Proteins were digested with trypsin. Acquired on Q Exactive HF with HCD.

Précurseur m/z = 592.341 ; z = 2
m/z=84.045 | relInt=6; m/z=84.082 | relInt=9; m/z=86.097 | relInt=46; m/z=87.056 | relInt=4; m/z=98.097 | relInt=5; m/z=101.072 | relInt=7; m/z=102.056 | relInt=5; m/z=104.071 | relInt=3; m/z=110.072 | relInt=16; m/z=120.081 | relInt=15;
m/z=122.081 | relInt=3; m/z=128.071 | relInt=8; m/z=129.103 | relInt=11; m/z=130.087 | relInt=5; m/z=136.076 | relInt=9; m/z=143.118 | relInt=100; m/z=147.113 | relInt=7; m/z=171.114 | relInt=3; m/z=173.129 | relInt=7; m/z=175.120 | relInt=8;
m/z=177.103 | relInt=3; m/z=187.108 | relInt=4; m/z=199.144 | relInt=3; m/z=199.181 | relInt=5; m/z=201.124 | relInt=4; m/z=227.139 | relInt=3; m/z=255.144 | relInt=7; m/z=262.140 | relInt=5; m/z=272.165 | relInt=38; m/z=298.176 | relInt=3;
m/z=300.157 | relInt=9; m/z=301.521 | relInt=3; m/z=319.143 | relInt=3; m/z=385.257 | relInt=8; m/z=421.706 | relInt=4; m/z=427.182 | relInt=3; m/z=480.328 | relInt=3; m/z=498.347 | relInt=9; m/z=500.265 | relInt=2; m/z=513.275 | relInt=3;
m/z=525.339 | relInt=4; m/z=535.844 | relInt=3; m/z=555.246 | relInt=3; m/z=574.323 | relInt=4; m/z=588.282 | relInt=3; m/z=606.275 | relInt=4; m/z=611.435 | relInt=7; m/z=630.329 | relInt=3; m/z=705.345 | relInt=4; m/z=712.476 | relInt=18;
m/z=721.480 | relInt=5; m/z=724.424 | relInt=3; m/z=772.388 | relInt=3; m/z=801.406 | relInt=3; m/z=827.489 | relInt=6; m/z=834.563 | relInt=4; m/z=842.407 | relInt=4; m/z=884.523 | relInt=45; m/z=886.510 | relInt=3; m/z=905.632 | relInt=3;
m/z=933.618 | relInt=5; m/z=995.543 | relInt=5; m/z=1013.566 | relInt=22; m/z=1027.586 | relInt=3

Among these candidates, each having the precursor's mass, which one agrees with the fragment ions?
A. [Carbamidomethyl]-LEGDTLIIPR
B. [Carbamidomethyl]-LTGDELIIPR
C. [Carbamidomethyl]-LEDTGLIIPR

A fits best. Tally of matched b and y ions: 10 for A, 7 for B and 8 for C.

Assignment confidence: probable, 85%
Peak labels:
* 175.120 = y1
* 385.257 = y3
* 498.347 = y4
* 611.435 = y5
* 712.476 = y6
* 827.489 = y7
* 884.523 = y8
* 1013.566 = y9
* 171.114 = b1
* 300.157 = b2
* 255.144 = y2-17
* 995.543 = y9-18
* 555.246 = b5-18
* 143.118 = a1
* 272.165 = a2
* 84.045 = immonium E-18
* 86.097 = immonium L/I
* 102.056 = immonium E